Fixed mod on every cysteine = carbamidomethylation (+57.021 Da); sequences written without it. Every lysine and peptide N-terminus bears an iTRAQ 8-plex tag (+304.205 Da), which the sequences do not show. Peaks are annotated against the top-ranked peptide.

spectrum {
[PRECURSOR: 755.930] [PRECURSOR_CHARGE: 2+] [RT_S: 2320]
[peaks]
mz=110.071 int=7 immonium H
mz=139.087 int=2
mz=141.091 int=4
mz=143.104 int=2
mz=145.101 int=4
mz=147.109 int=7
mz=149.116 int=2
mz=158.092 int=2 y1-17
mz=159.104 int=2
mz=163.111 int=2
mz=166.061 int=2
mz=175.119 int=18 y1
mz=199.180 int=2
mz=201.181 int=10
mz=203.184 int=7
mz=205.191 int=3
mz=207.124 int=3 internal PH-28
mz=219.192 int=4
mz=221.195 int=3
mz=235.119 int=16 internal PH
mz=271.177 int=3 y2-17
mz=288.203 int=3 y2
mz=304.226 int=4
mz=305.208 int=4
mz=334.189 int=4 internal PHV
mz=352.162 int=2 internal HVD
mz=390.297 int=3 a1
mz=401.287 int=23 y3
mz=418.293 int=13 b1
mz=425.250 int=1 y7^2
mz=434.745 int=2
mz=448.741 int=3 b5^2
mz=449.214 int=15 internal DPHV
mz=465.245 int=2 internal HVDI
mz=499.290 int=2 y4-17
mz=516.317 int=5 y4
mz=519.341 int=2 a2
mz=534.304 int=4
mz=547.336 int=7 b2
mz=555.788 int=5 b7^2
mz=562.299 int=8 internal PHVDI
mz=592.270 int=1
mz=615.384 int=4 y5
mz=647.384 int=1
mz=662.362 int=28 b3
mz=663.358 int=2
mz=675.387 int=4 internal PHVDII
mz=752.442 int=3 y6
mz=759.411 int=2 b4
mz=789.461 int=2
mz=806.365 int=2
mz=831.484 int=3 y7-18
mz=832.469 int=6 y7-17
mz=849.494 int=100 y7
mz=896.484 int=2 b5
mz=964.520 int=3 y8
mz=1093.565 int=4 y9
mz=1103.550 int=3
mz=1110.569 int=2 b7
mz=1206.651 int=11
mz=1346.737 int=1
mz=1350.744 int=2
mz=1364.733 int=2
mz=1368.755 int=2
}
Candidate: LEDPHVDIIR (firm)
Calculated monoisotopic mass: 1509.8458 Da; Intensity explained: 75%; Cleavages seen: 9 of 9; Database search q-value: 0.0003; Protein's organism: Capra hircus; Precursor neutral mass: 1509.845 Da

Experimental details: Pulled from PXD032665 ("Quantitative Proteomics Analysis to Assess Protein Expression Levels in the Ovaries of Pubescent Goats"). Sample: Capra hircus. Sample details: strain: Anhui white goat; material: ovary; itraq mix: prepubertal and pubertal ovaries. Digestion was done with trypsin. The peptides were measured on Q Exactive HF.